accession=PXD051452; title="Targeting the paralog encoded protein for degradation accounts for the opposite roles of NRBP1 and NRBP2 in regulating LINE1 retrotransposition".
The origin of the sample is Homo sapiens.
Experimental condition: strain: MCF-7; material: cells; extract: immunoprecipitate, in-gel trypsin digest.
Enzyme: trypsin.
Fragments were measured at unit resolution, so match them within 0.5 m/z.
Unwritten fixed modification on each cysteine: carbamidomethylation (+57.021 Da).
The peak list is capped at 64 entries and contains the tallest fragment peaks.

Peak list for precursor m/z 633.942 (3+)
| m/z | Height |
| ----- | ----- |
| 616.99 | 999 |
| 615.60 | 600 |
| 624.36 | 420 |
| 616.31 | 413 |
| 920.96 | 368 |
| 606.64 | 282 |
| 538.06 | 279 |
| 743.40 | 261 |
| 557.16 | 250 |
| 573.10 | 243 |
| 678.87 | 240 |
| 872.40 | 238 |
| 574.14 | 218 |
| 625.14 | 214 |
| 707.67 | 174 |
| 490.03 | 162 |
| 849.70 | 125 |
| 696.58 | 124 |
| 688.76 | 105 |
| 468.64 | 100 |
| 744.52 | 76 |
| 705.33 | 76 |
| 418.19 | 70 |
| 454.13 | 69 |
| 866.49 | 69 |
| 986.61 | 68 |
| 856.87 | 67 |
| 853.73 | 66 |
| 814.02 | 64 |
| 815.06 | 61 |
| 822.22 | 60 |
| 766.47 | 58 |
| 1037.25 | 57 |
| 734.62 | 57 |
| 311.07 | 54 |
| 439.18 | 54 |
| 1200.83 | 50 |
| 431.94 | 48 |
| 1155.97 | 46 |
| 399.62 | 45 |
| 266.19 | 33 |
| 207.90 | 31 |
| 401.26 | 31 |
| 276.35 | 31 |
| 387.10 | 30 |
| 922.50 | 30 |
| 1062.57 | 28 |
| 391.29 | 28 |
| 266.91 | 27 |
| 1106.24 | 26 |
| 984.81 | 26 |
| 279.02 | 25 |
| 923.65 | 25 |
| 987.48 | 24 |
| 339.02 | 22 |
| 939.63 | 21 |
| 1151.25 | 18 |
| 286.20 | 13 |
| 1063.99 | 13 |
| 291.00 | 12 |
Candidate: REEEM(diox)RDTNESTNTR
Reliability: 85%
Modifications: dioxidation on M5
Intensity explained: 14%
Backbone bonds with an ion: 7 of 14
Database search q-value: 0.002
Organism: Homo sapiens
Observed mass: 1898.804 Da
Order not shown by the fragments: M5-D7, T8-S11, T12-N13, T14-R15
Peaks accounted for:
* 276.35 = y2
* 922.50 = y8
* 678.87 = y11++
* 743.40 = y12++
* 872.40 = y14++
* 286.20 = b2
* 705.33 = b11++
* 387.10 = a3
* 490.03 = b7++ or y12-H2O+++